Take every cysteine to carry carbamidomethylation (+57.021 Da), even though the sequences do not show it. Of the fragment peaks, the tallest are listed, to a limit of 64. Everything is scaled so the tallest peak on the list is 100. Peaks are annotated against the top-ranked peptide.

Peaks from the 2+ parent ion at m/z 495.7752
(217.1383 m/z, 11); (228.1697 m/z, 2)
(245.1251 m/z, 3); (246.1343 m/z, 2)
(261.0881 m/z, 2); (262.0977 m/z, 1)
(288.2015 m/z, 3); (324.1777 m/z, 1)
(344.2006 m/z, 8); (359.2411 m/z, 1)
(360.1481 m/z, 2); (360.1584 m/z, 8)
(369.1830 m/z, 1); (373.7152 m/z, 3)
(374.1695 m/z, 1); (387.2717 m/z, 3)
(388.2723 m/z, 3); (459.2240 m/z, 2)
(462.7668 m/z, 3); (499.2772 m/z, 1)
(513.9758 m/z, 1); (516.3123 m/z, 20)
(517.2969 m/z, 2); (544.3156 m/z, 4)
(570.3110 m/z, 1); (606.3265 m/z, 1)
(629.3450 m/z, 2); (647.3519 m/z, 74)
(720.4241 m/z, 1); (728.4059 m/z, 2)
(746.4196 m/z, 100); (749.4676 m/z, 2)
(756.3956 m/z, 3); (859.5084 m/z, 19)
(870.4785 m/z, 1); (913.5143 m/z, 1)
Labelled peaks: y2 +LR (288.2015), y3 +V (387.2717), y4 +E (516.3123), y5 +M (647.3519), y5^2 (324.1777), y6 +V (746.4196), y6^2 (373.7152), y7 +L (859.5084), b3 +MLV (344.2006), y5-H2O (629.3450), y6-H2O (728.4059), a2 (217.1383), internal ME (261.0881), internal VME (360.1584), internal VMEV (459.2240)
Best candidate: MLVMEVLR [99%]
Modified residues: none
Calculated monoisotopic mass: 989.5402 Da
Precursor mass error: -4.4 ppm
Share of listed intensity explained: 87%
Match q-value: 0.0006

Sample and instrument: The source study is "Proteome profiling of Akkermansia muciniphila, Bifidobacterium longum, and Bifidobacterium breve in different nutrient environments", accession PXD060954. The specimen is from Akkermansia muciniphila ATCC BAA-835. The sample: strain: ATCC BAA-835; treatment: monoculture; medium: BHI base medium; material: cell pellet; time: 24 h. Digestion was done with trypsin. Which instrument? timsTOF Pro.